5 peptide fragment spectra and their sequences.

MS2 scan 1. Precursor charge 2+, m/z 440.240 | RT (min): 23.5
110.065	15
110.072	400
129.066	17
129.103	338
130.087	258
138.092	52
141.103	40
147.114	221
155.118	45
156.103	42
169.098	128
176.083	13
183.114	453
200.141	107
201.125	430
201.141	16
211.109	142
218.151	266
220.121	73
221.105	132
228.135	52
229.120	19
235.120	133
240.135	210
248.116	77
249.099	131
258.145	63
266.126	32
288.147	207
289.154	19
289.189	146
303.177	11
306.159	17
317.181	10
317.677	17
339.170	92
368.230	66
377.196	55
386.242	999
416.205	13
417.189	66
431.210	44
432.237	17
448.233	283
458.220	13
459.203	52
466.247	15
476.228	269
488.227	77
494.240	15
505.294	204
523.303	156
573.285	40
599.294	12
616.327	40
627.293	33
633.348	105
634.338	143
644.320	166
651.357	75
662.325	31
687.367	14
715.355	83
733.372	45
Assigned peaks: 147.114: y1; 218.151: y2; 289.189: y3; 386.242: y4; 523.303: y5; 651.357: y6; 229.120: b2; 494.240: b4; 662.325: b6; 733.372: b7; 129.103: y1-H2O; 130.087: y1-NH3; 200.141: y2-H2O; 368.230: y4-H2O; 634.338: y6-NH3; 211.109: b2-H2O; 339.170: b3-H2O; 476.228: b4-H2O; 573.285: b5-H2O; 644.320: b6-H2O; 715.355: b7-H2O; 201.125: a2; 466.247: a4; 141.103: int(PA-CO); 169.098: int(PA); 228.135: int(VQ); 235.120: int(HP); 240.135: int(PAA); 266.126: int(QH); 306.159: int(HPA); 377.196: int(HPAA); 110.072: Imm-H
Peptide matches:
* Q[+0.9840]VQHPAAK | 99%
Bond coverage: 6 of 7
Protein: T-complex protein 1 subunit gamma (CCT3, P49368)
Observed mass: 878.465 Da

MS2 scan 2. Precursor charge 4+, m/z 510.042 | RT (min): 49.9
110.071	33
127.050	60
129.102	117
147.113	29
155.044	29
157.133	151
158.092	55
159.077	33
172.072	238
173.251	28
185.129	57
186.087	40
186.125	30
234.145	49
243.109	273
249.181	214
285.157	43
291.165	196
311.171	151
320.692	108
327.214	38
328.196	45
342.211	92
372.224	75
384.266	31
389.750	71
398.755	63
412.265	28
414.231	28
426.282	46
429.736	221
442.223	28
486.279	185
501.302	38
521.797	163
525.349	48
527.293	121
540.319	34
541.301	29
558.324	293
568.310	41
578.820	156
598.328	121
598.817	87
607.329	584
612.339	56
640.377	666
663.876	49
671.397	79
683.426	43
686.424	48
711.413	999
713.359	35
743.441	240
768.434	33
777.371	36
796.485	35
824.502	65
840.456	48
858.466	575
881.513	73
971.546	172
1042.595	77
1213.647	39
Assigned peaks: 147.113: y1; 234.145: y2; 291.165: y3; 501.302: y5; 558.324: y6; 686.424: y7; 743.441: y8; 372.224: y8 2+; 858.466: y9; 429.736: y9 2+; 971.546: y10; 486.279: y10 2+; 1042.595: y11; 521.797: y11 2+; 578.820: y12 2+; 1213.647: y13; 607.329: y13 2+; 663.876: y14 2+; 327.214: b3; 426.282: b4; 525.349: b5; 640.377: b6; 320.692: b6 2+; 711.413: b7; 824.502: b8; 881.513: b9; 129.102: y1-H2O; 540.319: y6-H2O; 541.301: y6-NH3; 840.456: y9-H2O; 598.328: y13-H2O 2+; 598.817: y13-NH3 2+; 157.133: int(AL-CO); 158.092: int(NA-CO); 172.072: int(GN); 185.129: int(AL); 186.087: int(NA); 186.125: int(GK); 243.109: int(GNA); 285.157: int(LGN); 412.265: int(GRVV); 414.231: int(IDGK)
Peptide matches:
* LGRVVDALGNAIDGKGPIGSK | 99%
Bond coverage: 17 of 20
Protein: ATP synthase F(1) complex subunit alpha, mitochondrial (ATP5F1A, P25705)
Observed mass: 2036.139 Da

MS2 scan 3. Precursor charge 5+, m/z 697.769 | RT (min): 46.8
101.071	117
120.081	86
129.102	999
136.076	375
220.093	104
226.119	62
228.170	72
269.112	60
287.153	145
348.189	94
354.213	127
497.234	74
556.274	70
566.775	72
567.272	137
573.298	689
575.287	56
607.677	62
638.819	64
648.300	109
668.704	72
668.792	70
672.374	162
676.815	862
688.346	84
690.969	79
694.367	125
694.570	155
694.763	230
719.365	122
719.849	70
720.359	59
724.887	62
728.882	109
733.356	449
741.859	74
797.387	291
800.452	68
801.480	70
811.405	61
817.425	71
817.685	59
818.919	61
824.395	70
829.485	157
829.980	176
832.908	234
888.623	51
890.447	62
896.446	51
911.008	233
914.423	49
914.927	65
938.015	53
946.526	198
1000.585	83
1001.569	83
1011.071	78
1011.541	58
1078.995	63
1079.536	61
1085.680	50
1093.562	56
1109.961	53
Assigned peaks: 220.093: y2; 348.189: y3; 573.298: y5; 287.153: y5 2+; 672.374: y6; 800.452: y7; 1000.585: y9; 829.485: y15 2+; 911.008: y16 2+; 607.677: y16 3+; 946.526: y17 2+; 566.775: b11 2+; 648.300: b12 2+; 676.815: b13 2+; 733.356: b14 2+; 797.387: b15 2+; 832.908: b16 2+; 914.423: b17 2+; 556.274: y5-NH3; 938.015: y17-NH3 2+; 1001.569: y18-H2O 2+; 824.395: b16-NH3 2+; 694.367: precursor-NH3 5+; 226.119: int(PQ); 228.170: int(VK); 354.213: int(PQK); 101.071: Imm-Q; 136.076: Imm-Y; 694.570: precursor-NH3 5+ 13C; 829.980: y15 2+ 13C; 914.927: b17 2+ 13C
Peptide matches:
* KMSGSGRELGEYGLQAYTEVKTVTVKVPQKNS | 90%
Bond coverage: 13 of 31
Protein: Aldehyde dehydrogenase, mitochondrial (ALDH2, P05091)
Observed mass: 3483.809 Da

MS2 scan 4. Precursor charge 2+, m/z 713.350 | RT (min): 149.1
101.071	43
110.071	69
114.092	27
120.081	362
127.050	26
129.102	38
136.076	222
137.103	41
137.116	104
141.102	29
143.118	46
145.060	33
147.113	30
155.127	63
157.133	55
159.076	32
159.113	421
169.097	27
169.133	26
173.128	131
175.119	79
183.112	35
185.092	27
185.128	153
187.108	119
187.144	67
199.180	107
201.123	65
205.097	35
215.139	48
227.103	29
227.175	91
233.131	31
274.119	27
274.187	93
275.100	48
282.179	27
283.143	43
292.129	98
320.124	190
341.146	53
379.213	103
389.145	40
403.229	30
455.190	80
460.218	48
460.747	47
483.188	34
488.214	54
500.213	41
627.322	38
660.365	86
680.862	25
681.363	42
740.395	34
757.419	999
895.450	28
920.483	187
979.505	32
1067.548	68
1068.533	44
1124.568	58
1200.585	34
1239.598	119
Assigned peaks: 175.119: y1; 274.187: y2; 403.229: y3; 660.365: y6; 757.419: y7; 379.213: y7 2+; 920.483: y8; 460.747: y8 2+; 1067.548: y9; 1124.568: y10; 1239.598: y11; 187.108: b2; 740.395: y7-NH3; 169.097: b2-H2O; 341.146: b4-H2O; 488.214: b5-H2O; 159.113: a2; 127.050: int(GS-H2O); 145.060: int(GS); 173.128: int(SI-CO); 183.112: int(SI-H2O); 201.123: int(SI); 205.097: int(GF); 320.124: int(N[+0.9840]GF); 483.188: int(N[+0.9840]GFY); 120.081: Imm-F; 136.076: Imm-Y
Peptide matches:
* SVN[+0.9840]GFYPGSIEVR | 90%
Bond coverage: 9 of 12
Observed mass: 1424.685 Da

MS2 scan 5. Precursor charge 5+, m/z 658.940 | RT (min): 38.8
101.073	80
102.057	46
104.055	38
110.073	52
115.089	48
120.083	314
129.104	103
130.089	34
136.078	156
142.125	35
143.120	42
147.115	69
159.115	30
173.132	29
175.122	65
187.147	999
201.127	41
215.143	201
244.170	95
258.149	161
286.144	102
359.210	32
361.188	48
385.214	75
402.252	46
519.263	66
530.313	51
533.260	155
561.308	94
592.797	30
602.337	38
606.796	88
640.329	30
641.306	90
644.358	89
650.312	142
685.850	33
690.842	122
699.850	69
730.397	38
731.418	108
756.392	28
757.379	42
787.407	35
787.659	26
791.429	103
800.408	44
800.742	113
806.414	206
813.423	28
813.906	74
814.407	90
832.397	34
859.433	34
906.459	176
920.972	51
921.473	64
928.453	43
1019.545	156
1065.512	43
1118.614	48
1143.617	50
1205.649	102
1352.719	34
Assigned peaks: 175.122: y1; 402.252: y3; 530.313: y4; 644.358: y5; 791.429: y6; 906.459: y7; 1019.545: y8; 1118.614: y9; 1205.649: y10; 1352.719: y11; 806.414: y20 3+; 201.127: b2; 173.132: a2; 101.073: Imm-Q; 102.057: Imm-E; 104.055: Imm-M; 110.073: Imm-H; 120.083: Imm-F
Peptide matches:
* TVEAMKTILDDLRAEDHFSVIDFNQNIR | 90%
Bond coverage: 12 of 27
Protein: Inter-alpha-trypsin inhibitor heavy chain H2 (ITIH2, P19823)
Observed mass: 3289.664 Da

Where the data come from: The sample originates from Homo sapiens. Tandem mass spectra were obtained by HCD.